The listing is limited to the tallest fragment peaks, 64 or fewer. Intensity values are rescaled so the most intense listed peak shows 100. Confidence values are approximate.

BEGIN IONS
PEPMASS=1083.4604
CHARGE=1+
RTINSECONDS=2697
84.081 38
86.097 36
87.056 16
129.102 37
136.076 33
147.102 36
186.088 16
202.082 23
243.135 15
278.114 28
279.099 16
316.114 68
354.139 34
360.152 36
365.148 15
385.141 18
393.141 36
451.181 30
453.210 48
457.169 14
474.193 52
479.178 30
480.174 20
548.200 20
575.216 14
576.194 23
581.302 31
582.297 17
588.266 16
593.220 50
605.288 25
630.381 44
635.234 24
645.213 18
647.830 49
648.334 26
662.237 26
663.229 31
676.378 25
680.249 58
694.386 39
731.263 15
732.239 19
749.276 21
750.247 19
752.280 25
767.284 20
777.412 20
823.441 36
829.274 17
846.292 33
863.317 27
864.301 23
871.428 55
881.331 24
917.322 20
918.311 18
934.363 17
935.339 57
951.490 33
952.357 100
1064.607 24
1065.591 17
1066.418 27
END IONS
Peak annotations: 605.29 is y6; 316.11 is b3; 479.18 is b4; 593.22 is b5; 680.25 is b6; 767.28 is b7; 881.33 is b8; 952.36 is b9; 588.27 is y6-NH3; 575.22 is b5-H2O; 576.19 is b5-NH3; 662.24 is b6-H2O; 663.23 is b6-NH3; 749.28 is b7-H2O; 863.32 is b8-H2O; 864.30 is b8-NH3; 935.34 is b9-NH3; 451.18 is a4; 360.15 is internal-SSNA; 365.15 is internal-YNS; 393.14 is internal-DYN; 480.17 is internal-DYNS; 86.10 is immonium L/I; 87.06 is immonium N; 136.08 is immonium Y
Putative peptide: AEDYNSSNAL
Assignment confidence: 99%
Mods: none; Precursor mass error: +1.4 ppm; Intensity explained: 44%; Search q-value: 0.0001; Protein match: Serine/threonine-protein kinase PAK 1 (PAK1, Q13153); Position in protein: 150-159; Species: Homo sapiens; Precursor neutral mass: 1082.453 Da

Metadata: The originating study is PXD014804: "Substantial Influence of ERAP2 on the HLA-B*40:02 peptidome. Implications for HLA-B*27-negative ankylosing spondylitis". The biological source of the sample is Homo sapiens. The sample: strain: HMy2.C1R transfected with HLA-B*40:02; material: B lymphoblastoid cells; extract: HLA class I-bound peptides (W6/32 immunoaffinity, acid elution). Prep note: protease digestion skipped. The fragmentation method was HCD, and the measurements were made on Q Exactive.